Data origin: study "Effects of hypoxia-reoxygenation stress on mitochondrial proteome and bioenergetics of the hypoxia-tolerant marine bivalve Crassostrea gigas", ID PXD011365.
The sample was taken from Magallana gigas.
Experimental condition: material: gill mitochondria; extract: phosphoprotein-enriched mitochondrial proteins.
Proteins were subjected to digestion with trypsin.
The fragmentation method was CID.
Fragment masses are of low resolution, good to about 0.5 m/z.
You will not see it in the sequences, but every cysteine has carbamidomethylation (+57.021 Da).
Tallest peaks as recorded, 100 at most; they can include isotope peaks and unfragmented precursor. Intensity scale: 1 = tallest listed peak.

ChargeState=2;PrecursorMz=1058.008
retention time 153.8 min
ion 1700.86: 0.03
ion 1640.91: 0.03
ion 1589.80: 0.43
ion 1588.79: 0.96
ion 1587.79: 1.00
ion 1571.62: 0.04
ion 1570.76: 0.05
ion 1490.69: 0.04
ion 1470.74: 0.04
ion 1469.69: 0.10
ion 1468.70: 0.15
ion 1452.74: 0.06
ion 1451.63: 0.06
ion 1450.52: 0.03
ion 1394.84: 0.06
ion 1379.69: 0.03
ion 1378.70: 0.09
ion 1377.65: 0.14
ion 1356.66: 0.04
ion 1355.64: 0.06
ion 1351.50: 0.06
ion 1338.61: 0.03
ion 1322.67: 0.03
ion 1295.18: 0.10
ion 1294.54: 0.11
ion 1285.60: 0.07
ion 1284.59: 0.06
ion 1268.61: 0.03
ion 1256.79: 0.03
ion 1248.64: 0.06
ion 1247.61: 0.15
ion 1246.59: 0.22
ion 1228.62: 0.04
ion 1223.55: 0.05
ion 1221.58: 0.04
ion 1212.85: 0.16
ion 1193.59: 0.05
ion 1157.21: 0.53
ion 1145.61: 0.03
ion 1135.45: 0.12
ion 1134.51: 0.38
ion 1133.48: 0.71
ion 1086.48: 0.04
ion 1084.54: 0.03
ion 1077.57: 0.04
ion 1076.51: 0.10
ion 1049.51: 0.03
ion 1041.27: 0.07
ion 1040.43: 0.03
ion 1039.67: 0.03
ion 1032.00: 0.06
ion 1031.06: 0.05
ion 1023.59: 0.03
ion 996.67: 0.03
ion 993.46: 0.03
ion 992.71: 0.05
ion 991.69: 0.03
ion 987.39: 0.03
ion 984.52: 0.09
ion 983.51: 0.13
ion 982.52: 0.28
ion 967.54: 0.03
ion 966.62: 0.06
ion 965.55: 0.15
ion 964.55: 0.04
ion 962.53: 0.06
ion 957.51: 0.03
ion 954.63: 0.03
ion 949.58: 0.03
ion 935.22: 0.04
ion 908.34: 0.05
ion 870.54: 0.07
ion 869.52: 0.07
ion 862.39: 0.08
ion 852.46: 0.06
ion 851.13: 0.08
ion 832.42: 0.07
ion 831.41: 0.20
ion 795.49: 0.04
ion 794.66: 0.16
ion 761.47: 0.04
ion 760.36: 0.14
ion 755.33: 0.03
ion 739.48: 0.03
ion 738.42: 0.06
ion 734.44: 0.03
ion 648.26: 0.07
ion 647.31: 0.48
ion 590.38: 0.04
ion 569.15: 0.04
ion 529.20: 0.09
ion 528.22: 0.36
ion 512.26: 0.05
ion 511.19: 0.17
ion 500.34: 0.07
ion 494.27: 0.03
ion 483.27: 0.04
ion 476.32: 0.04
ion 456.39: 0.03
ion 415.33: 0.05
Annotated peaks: 476.32 = y3 +WDR; 590.38 = y4 +N; 647.31 = y5 +G; 760.36 = y6 +I; 831.41 = y7 +A; 962.53 = y8 +M; 1076.51 = y9 +N; 1133.48 = y10 +G; 1246.59 = y11 +I; 1377.65 = y12 +M; 1490.69 = y13 +L; 1587.79 = y14 +P; 794.66 = y14(2+); 1700.86 = y15 +I; 851.13 = y15(2+); 528.22 = b5; 738.42 = b7 +PL; 869.52 = b8 +M; 982.52 = b9 +I; 1039.67 = b10 +G; 1284.59 = b12 +NM; 1355.64 = b13 +A; 1468.70 = b14 +I; 1228.62 = y11-H2O; 1570.76 = y14-NH3; 511.19 = b5-NH3; 852.46 = b8-NH3; 964.55 = b9-H2O; 1338.61 = b13-NH3; 1451.63 = b14-NH3; 500.34 = a5; 965.55 = y17(2+) or b9-NH3; 512.26 = b5-NH3 M+1; 529.20 = b5 M+1; 648.26 = y5 M+1; 739.48 = b7 M+1; 761.47 = y6 M+1; 832.42 = y7 M+1; 983.51 = b9 M+1; 1077.57 = y9 M+1; 1134.51 = y10 M+1; 1247.61 = y11 M+1; 1356.66 = b13 M+1; 1378.70 = y12 M+1; 1452.74 = b14-NH3 M+1; 1469.69 = b14 M+1; 1571.62 = y14-NH3 M+1; 1588.79 = y14 M+1
Proposed sequence: NADNIPLMIGNMAIGNWDR (confidence 0.99)
Chemical formula: C90H143N27O28S2
Intensity explained: 69%
Bonds covered: 13 of 18
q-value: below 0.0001
Neutral mass: 2114.001 Da
Order taken from the database: N1-N4, W17-R19